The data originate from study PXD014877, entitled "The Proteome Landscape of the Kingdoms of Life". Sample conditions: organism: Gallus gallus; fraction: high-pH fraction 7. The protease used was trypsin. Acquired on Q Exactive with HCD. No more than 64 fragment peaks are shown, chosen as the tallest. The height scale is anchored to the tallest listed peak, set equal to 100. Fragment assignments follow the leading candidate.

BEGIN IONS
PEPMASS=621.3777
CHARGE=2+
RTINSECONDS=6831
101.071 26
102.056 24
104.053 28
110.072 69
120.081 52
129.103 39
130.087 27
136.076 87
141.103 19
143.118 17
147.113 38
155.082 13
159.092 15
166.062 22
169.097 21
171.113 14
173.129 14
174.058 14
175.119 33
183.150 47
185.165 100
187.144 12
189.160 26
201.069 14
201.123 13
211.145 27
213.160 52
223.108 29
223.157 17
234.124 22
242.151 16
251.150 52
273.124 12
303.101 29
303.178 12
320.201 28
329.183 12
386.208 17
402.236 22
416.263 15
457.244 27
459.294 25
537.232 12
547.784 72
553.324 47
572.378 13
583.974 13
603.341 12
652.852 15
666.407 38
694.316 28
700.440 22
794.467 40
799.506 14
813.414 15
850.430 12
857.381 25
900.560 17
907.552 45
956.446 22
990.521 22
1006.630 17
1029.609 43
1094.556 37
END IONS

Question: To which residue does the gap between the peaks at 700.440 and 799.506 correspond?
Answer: Between the peaks lies a gap of 99.066, matching valine (V), for which the residue mass is 99.068.

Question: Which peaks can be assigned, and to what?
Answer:
immonium Q: 101.071
immonium E: 102.056
y1-18: 129.103
y1-17: 130.087
y1: 147.113
a2: 185.165
y2-17: 201.123
b2: 213.160
y3-17: 329.183
y4: 459.294
y5: 572.378
y6: 700.440
y7: 799.506
y8: 900.560

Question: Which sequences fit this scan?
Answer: LVETVQILQAK
P(correct): 99%

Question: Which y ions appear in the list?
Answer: y1, y4, y5, y6, y7 and y8.

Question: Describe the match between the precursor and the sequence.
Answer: The m/z calculates to 621.3768, so the error is +1.4 ppm.